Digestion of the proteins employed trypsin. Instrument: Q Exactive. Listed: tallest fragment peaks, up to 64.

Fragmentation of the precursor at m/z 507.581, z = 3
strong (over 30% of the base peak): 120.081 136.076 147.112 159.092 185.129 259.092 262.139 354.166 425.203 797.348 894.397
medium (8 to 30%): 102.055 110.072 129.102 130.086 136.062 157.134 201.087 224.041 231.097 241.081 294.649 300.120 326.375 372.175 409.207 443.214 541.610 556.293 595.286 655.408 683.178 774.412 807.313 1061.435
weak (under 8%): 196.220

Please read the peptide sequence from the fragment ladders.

Precursor record: m/z 507.581 | charge 3+ | neutral mass 1519.721 Da.

Take water plus a proton (19.018) as the start and read the y series from the C-terminus:
y1 147.112: +128.094 = K
y2 262.139: +115.027 = D
y3 409.207: +147.068 = F
y4 595.286: +186.079 = W
y6 797.348: +202.062 = a gap that fits A + M, or C + V, or D + S (order open)
y7 894.397: +97.049 = P
MH+ exceeds the last y ion by 626.33, corresponding to a stretch of undetermined residues

b ladder, starting at 1.007 for a proton, read from the N-terminus:
b2 259.092: +258.085 = a gap consistent with E + E
b3 372.175: +113.083 = L/I
b4 443.214: +71.039 = A
b5 556.293: +113.079 = L/I

Joining the ladders at b 556.293 and y 894.397: 71.05 = A

Reading, N- to C-terminus: [gap 258.085]LALAP[gap 202.062]WFDK (unresolved stretches are given as masses). Mass does not tell L from I, so L stands for either.

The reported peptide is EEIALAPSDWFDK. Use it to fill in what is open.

258.085: EE, 258.085 by calculation
202.062: SD, 202.059 by calculation
The peptide's calculated mass is 1519.719 Da.

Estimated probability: 0.99
Fragment assignments:
- 894.40: y_7
- 120.08: imm F
- 354.17: b_3-H2O
- 185.13: int(IA)
- 797.35: y_6
- 425.20: b_4-H2O
- 159.09: imm W
- 259.09: b_2
- 262.14: y_2
- 147.11: y_1
- 157.13: int(IA-CO)
- 372.18: b_3
- 443.21: b_4
- 129.10: y_1-H2O
- 595.29: y_4
- 241.08: b_2-H2O
- 300.12: int(PSD)
- 102.06: a_1
- 409.21: y_3
- 231.10: a_2
- 130.09: y_1-NH3
- 556.29: b_5